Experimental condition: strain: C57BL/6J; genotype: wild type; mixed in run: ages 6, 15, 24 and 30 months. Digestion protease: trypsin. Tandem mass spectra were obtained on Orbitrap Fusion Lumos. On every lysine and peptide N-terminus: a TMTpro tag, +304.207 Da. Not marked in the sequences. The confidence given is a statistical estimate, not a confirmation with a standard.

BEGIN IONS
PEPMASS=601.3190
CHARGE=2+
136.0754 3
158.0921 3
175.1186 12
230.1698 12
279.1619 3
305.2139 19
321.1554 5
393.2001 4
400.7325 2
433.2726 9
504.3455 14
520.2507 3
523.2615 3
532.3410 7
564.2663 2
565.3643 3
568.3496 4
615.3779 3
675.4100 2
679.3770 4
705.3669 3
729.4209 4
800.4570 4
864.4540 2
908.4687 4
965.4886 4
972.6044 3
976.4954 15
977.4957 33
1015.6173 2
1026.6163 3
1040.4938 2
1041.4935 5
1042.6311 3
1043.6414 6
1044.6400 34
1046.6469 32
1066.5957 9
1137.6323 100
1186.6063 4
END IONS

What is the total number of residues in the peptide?
7 residues.

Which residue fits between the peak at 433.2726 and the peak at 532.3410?
They sit 99.0684 apart, and that matches valine (V) (residue mass 99.0684).

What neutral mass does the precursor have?
1200.623 Da, which is the difference m/z − 1.00728 multiplied by 2.

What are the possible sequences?
QVM[Oxidation]NAYR [99%]

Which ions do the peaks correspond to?
intact tag 305.2139, a2 504.3455, y1 175.1186, b1 433.2726, b2 532.3410, y2-NH3 321.1554, b4-CH4SO 729.4209, b5-CH4SO 800.4570, b3 679.3770, imm. Y 136.0754, y6-CH4SO 705.3669, y1-NH3 158.0921, y4 523.2615, b3-CH4SO 615.3779, b5 864.4540

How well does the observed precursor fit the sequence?
-0.9 ppm, based on a calculated m/z of 601.3196.

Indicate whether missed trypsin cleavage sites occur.
None.